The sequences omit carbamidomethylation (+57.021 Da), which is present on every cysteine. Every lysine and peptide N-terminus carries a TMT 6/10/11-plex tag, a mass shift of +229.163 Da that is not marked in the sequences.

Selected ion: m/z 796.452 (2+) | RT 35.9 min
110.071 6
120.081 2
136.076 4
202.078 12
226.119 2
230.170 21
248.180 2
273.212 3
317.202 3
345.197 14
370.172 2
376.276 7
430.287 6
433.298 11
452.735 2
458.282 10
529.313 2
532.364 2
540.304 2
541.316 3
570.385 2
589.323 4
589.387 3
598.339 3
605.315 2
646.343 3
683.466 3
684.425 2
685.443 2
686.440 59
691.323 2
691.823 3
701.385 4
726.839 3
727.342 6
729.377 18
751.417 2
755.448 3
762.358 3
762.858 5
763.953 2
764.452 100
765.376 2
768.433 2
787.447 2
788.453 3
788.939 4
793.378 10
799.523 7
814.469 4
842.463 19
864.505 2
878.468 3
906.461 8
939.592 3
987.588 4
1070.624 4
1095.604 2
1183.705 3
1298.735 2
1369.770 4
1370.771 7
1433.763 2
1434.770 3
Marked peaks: 376.276 is y1+ +K | 433.298 is y2+ +G | 532.364 is y3+ +V | 589.387 is y4+ +G | 686.440 is y5+ +P | 799.523 is y6+ +I | 345.197 is b1+ +D | 458.282 is b2+ +L | 589.323 is b3+ +M | 646.343 is b4+ +G | 793.378 is b5+ +M(+15.99) | 906.461 is b6+ +I | 1070.624 is y9-CH4SO+ | 1183.705 is y10-CH4SO+ | 729.377 is b5-CH4SO+ | 842.463 is b6-CH4SO+ | 1095.604 is b9-CH4SO+ | 317.202 is a1+ | 430.287 is a2+ | 878.468 is a6+ | 764.452 is parent-CH4SO++ | 787.447 is parent-H2O++ | 230.170 is cleaved tag
Likeliest peptide: DLMGM(+15.99)IPGVGK
Probability: 0.65
Could also be: DLM(+15.99)GMIPGVGK [0.35]

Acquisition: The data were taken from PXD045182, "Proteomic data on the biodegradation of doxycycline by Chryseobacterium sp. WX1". The sample was taken from Chryseobacterium sp. P567. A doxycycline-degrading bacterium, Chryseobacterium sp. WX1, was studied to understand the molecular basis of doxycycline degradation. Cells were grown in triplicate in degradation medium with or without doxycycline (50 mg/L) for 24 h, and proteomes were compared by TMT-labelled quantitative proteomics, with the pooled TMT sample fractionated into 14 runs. Experimental condition: strain: WX1; material: cells; time: 24 h; medium: doxycycline degradation medium. Protease for the digest: trypsin. Acquired on Orbitrap Exploris 480 with HCD.